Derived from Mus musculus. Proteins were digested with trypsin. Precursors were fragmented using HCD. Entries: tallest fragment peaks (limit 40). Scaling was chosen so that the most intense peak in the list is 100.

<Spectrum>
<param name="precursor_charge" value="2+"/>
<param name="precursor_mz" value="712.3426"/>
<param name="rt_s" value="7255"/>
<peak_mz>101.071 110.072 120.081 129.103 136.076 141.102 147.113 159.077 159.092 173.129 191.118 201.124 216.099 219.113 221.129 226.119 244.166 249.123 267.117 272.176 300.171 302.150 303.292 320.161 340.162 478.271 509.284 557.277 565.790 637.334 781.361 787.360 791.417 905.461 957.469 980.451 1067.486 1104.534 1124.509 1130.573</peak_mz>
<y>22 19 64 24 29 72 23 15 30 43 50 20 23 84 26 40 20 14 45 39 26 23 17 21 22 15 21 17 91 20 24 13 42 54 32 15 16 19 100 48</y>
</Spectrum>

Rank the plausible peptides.
IWGSAQGMDSMLK
Chance of being right: 0.90

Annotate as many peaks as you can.
101.071 → immonium Q
129.103 → y1-H2O
147.113 → y1
159.092 → immonium W
216.099 → int(GSA)
272.176 → a2
300.171 → b2
478.271 → y4
781.361 → y7
980.451 → y9
1067.486 → y10
1124.509 → y11

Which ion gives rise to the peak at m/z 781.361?
Peak at m/z 781.361, assigned y7: the last 7 residues (GMDSMLK), charge 1+.

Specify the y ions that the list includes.
y1, y4, y7, y9, y10 and y11.

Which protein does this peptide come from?
Chromodomain Y-like protein (Cdyl, Q9WTK2), residues 572 to 584.